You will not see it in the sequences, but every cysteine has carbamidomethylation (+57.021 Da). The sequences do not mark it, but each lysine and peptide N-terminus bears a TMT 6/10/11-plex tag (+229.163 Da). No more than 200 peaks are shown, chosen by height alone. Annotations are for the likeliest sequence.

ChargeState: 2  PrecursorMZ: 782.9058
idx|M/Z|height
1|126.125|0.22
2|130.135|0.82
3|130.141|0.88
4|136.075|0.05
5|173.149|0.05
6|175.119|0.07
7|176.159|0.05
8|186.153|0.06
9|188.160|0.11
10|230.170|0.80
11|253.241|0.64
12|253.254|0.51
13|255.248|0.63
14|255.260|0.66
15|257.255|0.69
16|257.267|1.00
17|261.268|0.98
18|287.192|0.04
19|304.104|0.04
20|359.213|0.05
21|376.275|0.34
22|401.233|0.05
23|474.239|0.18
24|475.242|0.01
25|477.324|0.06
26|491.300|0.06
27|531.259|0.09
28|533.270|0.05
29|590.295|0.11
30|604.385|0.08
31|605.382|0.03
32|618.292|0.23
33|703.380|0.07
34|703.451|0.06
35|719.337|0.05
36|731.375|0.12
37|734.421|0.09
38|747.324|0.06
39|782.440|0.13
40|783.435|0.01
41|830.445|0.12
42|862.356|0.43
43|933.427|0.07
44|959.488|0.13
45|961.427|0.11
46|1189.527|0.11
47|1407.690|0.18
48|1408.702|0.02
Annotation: reporter (130.141) | reporter (130.135) | cleaved tag (230.170) | b6 (862.356) | y1 (376.275) | b4 (618.292) | reporter (126.125) | b7 (961.427) | b9 (1189.527) | y3 (604.385) | a7 (933.427) | b5 (747.324) | y2 (491.300) | y4 (703.451) | a3 (533.270) | a5 (719.337) | b2 (401.233) | b1 (287.192) | y3 isotope (605.382)
Assignment: GNCGEDVIDK, 99%
Modifications: only the fixed ones
Molecular formula: C59[13C]8H111N15[15N]2O23S
Theoretical neutral mass: 1563.7969 Da
Share of listed intensity explained: 39%
Bonds covered: 8 of 9
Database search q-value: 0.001
Protein: tRNA pseudouridine38-40 synthase (MGAL_10B017831, A0A8B6DHX1)
Position in protein: 11-20
Protein's organism: Mytilus galloprovincialis
Observed mass: 1563.797 Da

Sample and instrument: This sample is of Mytilus galloprovincialis origin. The sample: material: oocytes; multiplexed conditions: seawater control, DMSO 1.5 M, ethylene glycol 1.5 M, each cryoprotectant with flash freezing or monitored slow freezing; fraction: 1. Digestion enzyme: trypsin. The instrument used was LTQ Orbitrap Elite.